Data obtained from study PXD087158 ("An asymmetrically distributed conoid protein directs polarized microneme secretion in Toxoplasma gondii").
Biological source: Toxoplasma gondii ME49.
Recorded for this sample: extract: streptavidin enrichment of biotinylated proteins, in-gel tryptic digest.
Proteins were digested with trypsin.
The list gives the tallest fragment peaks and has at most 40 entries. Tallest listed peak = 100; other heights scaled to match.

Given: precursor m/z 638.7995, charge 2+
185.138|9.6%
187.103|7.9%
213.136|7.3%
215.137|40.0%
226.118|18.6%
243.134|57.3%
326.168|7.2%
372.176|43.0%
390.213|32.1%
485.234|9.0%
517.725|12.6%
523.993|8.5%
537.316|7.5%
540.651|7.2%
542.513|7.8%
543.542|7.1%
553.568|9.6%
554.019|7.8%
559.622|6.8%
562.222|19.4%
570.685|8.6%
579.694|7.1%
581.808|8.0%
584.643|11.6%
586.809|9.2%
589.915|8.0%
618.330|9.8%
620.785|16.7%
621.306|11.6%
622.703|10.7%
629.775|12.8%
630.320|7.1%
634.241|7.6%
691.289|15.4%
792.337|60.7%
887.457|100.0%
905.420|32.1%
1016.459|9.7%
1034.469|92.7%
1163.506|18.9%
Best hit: IEELTEEEER
Match confidence: 0.99
Modified residues: none
Elemental formula: C52H85N13O24
Monoisotopic mass: 1275.5830 Da
Intensity explained: 47%
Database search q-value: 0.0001
Protein: Nuclear migration protein nudC (TGME49_233680, A0A125YI33)
Protein positions: 111-120
Taxon: Toxoplasma gondii
Observed mass: 1275.584 Da
Order taken from the database: E6-R10
What each peak is: y8 (1034.469); y6 (792.337); b2 (243.134); b3 (372.176); a2 (215.137); y7 (905.420); y9 (1163.506); y5 (691.289); y8-H2O (1016.459)